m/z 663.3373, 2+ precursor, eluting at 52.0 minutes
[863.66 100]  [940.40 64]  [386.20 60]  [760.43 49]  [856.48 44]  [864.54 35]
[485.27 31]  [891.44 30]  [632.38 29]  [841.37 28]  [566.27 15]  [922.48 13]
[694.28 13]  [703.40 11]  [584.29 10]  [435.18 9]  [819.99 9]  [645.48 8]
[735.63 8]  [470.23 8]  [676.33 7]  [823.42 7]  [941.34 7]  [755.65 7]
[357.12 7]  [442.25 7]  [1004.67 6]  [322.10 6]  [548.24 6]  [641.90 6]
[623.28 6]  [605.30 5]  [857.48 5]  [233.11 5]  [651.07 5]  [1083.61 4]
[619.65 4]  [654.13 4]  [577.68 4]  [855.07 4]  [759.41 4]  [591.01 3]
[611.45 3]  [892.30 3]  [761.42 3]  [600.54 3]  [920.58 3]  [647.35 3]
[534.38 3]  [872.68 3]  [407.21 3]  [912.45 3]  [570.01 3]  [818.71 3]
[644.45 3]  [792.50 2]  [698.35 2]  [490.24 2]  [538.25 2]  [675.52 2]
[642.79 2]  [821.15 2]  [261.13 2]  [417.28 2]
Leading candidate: SAYIMGAFVPNR (confidence 99%)
Elemental formula: C60H92N16O16S | Theoretical neutral mass: 1324.6598 Da | Precursor error: +0.2 ppm | Measured neutral mass: 1324.660 Da | Residues the ladder does not order: S1-A2, P10-R12
Ions assigned: 386.20 [y(3) +PNR]; 485.27 [y(4) +V]; 632.38 [y(5) +F]; 703.40 [y(6) +A]; 760.43 [y(7) +G]; 891.44 [y(8) +M]; 1004.67 [y(9) +I]; 584.29 [y(10)++ +Y]; 322.10 [b(3) +SAY]; 435.18 [b(4) +I]; 566.27 [b(5) +M]; 623.28 [b(6) +G]; 694.28 [b(7) +A]; 841.37 [b(8) +F]; 940.40 [b(9) +V]; 417.28 [b(4)-H2O]; 548.24 [b(5)-H2O]; 605.30 [b(6)-H2O]; 676.33 [b(7)-H2O]; 823.42 [b(8)-H2O]; 922.48 [b(9)-H2O]; 407.21 [a(4)]; 538.25 [a(5)]; 912.45 [a(9)]; 761.42 [y(7) M+1]; 892.30 [y(8) M+1]; 941.34 [b(9) M+1]

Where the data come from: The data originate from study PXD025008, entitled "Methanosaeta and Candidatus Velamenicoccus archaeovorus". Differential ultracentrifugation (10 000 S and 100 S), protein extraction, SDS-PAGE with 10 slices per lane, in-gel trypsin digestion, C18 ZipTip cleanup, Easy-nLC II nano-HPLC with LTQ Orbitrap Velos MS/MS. The sample: run type: fraction series; organism: Methanosaeta and Candidatus Velamenicoccus archaeovorus (enrichment culture); material: cells; medium: methanogenic medium with limonene as carbon source; extract: 10 000 S pellet (10kS cells); fraction: gel slice 02. The enzyme used for digestion was trypsin. How were the spectra acquired? On LTQ Orbitrap Velos, using CID. Fragment m/z values are accurate only to about 0.5.